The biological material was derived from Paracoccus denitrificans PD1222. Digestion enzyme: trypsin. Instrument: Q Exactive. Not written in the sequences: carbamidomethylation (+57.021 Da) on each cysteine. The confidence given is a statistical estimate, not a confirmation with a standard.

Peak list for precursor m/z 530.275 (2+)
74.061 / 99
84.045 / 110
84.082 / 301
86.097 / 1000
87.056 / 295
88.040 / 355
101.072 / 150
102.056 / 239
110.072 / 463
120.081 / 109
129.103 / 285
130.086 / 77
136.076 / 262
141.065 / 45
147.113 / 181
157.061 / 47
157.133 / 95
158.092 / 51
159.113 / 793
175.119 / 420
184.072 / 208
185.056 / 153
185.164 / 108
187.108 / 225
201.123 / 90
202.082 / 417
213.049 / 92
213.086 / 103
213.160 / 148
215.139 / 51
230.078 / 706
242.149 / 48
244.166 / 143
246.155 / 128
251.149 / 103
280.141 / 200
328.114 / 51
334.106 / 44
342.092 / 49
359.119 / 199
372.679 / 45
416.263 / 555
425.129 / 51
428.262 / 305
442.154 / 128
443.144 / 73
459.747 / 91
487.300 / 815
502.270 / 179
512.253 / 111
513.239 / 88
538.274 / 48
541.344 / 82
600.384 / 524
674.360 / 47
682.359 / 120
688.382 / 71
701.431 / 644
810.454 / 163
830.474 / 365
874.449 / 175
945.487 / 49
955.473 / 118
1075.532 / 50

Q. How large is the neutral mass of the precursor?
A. M = (m/z − 1.00728) × 2 = 1058.535 Da.

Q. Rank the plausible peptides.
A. NDETLAGLAR, probability 99%

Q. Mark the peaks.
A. imm. L/I at 86.097, y5 at 487.300, b2 at 230.078, y7 at 701.431, y4 at 416.263, y6 at 600.384, y1 at 175.119, a2 at 202.082, y8 at 830.474, imm. D at 88.040, a1 at 87.056, imm. E at 102.056, b3 at 359.119, b4-18 at 442.154, y2 at 246.155, imm. E-18 at 84.045, imm. T at 74.061, b2-17 at 213.049, b4-17 at 443.144, y1-17 at 158.092, internal-TL at 215.139, b3-17 at 342.092, internal-LAG at 242.149
Probably co-isolated: SVDAM(ox)IPVGR, charge 2, m/z 530.78; its peaks: b2 at 187.108, y4 at 428.262, y5 at 541.344, y6 at 688.382, y8 at 874.449